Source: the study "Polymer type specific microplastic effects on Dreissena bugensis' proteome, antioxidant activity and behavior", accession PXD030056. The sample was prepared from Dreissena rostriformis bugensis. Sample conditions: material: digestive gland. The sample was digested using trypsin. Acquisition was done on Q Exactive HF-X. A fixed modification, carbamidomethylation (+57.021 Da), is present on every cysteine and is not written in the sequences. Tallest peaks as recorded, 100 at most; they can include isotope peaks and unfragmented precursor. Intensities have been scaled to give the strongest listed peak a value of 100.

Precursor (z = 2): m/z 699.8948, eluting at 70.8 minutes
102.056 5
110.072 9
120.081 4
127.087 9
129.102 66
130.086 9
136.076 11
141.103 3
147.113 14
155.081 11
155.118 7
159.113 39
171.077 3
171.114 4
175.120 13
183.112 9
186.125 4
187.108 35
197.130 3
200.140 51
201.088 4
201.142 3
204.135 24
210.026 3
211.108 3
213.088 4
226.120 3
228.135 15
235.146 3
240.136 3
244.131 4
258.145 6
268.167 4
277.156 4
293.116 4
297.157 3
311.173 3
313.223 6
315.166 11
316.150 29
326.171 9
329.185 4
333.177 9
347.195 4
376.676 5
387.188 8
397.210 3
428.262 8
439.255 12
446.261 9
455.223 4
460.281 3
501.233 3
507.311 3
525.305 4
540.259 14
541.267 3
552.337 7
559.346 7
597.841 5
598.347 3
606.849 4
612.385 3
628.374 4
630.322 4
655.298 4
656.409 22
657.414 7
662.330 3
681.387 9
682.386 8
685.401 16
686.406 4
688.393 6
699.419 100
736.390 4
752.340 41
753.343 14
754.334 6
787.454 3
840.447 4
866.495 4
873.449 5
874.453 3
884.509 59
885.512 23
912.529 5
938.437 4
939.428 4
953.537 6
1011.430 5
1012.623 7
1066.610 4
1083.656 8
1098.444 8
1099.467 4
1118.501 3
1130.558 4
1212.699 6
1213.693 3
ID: SLDAKPVEILEGK (prob. 99%)
PTMs: none | Monoisotopic mass: 1397.7766 Da | Matched intensity: 41% | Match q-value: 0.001 | Neutral mass: 1397.775 Da | Cleavage: one end was not made by the enzyme
Ions assigned: 129.10 is y1-H2O | 884.51 is y8 | 187.11 is y2-NH3 | 316.15 is b3 | 204.14 is y2 | 885.51 is y8 isotope | 147.11 is y1 | 439.26 is int. PVEI | 315.17 is y3-H2O | 446.26 is y4 | 326.17 is int. PVE | 681.39 is int. PVEILE | 183.11 is b2-H2O | 333.18 is y3 | 130.09 is y1-NH3 | 387.19 is b4 | 682.39 is int. PVEILE isotope | 1083.66 is y10 | 552.34 is int. PVEIL | 559.35 is y5 | 953.54 is b9 | 688.39 is y6 | 102.06 is Imm-E | 840.45 is b8 | 347.20 is b7-H2O++ | 525.31 is b10-NH3++ | 186.13 is y2-H2O | 1066.61 is b10 | 866.50 is y8-H2O | 787.45 is y7